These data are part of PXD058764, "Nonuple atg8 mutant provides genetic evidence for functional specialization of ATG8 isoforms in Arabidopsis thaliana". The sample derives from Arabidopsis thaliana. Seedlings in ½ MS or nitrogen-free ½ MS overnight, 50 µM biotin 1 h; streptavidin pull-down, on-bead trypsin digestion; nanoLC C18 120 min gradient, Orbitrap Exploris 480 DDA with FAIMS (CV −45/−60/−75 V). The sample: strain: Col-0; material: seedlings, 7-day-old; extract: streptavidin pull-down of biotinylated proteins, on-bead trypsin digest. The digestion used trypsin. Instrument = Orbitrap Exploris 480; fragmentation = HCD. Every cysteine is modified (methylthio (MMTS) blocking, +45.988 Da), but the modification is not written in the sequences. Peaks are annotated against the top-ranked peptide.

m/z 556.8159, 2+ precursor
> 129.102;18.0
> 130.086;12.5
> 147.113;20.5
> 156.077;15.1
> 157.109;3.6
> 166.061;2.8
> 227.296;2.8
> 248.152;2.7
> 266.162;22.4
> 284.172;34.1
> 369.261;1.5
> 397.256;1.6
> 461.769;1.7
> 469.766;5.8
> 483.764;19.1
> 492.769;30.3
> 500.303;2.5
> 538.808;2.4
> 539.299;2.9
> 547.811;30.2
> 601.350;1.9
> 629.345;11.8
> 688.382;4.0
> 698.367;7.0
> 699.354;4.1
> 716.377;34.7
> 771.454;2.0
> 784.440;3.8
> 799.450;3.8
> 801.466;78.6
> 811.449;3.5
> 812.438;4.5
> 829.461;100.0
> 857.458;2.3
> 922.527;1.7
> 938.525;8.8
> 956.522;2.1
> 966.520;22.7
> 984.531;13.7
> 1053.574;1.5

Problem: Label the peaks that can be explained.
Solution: {"y1-H2O": 129.10, "y1-NH3": 130.09, "y1": 147.11, "y2-H2O": 266.16, "y2": 284.17, "b3": 369.26, "y3": 397.26, "b8++": 483.76, "b4": 500.30, "prec-H2O++": 547.81, "a5": 601.35, "b5": 629.35, "a6": 688.38, "b6-H2O": 698.37, "b6-NH3": 699.35, "b6": 716.38, "a7": 801.47, "b7-H2O": 811.45, "b7-NH3": 812.44, "b7": 829.46, "y7": 857.46, "a8": 938.53, "y8": 956.52, "b8": 966.52}

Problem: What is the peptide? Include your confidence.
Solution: RVLMESIHK (0.99)

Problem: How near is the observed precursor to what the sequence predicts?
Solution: With a calculated m/z of 556.8159, the error comes to 0.0 ppm.

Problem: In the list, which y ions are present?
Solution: y1, y2, y3, y7 and y8.

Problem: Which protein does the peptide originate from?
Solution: Large ribosomal subunit protein eL19x (RPL19A, Q9SRX2), residues 136 to 144 (shared; other genes: 6).